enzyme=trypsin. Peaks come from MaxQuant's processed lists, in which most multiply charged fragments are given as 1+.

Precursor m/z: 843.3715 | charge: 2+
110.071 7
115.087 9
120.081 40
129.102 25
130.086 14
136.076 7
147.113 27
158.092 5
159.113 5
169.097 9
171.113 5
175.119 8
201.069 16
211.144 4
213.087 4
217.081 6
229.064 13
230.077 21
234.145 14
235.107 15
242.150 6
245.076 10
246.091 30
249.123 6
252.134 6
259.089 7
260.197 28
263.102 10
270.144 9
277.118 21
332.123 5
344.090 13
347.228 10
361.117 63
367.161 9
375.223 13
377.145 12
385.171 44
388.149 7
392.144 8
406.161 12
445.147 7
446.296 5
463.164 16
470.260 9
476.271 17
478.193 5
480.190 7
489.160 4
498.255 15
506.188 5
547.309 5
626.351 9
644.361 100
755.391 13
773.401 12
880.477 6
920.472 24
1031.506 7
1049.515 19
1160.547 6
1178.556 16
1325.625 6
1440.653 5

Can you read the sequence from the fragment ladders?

The neutral mass is 1684.728 Da for the 2+ precursor at m/z 843.3715.

y series, read from the C-terminus, starting from water plus a proton (19.018):
y1 147.113: +128.095 = K
y2 260.197: +113.084 = L/I
y3 375.223: +115.026 = D
y4 476.271: +101.048 = T
y5 547.309: +71.038 = A
y6 644.361: +97.052 = P
y7 773.401: +129.040 = E
y8 920.472: +147.071 = F
y9 1049.515: +129.043 = E
y10 1178.556: +129.041 = E
y11 1325.625: +147.069 = F
y12 1440.653: +115.028 = D
What remains between the final y ion and the whole peptide (MH+)? 245.08 = a gap that could be M + N

b series, read from the N-terminus, starting from a proton (1.007):
b2 246.091: +245.084 = a gap that could be M + N
b3 361.117: +115.026 = D

The steps fix [245.084]DFEEFEPATDLK, where a mass stands for residues that they leave open. L stands for leucine or isoleucine, which have the same mass.

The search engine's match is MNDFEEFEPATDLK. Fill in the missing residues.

Gap 245.084 -> MN (245.083)
Calculated mass 1684.729 Da; observed 1684.728 Da.

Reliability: near certain, 99%
Peak annotations: 147.113 [y1], 260.197 [y2], 375.223 [y3], 476.271 [y4], 547.309 [y5], 644.361 [y6], 773.401 [y7], 920.472 [y8], 1049.515 [y9], 1178.556 [y10], 1325.625 [y11], 1440.653 [y12], 246.091 [b2], 361.117 [b3], 129.102 [y1-H2O], 130.086 [y1-NH3], 626.351 [y6-H2O], 755.391 [y7-H2O], 1031.506 [y9-H2O], 1160.547 [y10-H2O], 229.064 [b2-NH3], 344.090 [b3-NH3], 169.097 [internal PA], 217.081 [internal TD], 230.077 [internal ND], 235.107 [internal DF-CO], 249.123 [internal FE-CO], 252.134 [internal PAT-H2O], 263.102 [internal DF], 270.144 [internal PAT], 277.118 [internal FE], 377.145 [internal NDF], 385.171 [internal PATD], 388.149 [internal FEE-H2O], 392.144 [internal DFE], 406.161 [internal FEE], 498.255 [internal PATDL], 506.188 [internal NDFE], 120.081 [Imm-F]